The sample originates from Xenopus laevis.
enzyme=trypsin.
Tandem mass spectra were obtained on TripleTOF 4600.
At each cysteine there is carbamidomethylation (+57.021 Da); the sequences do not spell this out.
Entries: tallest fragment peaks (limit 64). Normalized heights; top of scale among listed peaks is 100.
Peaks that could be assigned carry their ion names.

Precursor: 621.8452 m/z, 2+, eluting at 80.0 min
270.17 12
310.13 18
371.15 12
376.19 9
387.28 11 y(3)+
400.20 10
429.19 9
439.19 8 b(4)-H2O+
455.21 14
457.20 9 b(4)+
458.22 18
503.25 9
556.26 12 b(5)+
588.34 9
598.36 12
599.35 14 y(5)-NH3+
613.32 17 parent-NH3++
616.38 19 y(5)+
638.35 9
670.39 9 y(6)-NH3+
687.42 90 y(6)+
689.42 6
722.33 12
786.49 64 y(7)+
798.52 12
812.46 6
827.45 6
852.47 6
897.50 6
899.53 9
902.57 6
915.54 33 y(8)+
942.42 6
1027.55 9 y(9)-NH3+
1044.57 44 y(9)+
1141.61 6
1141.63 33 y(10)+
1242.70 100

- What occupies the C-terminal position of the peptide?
  The residue is arginine (R).

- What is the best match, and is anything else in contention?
  TPEEVAQTVLR (high)

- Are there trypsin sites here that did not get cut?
  None present.

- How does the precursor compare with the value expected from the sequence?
  The calculated value is m/z 621.8381, and the resulting error is +11.5 ppm.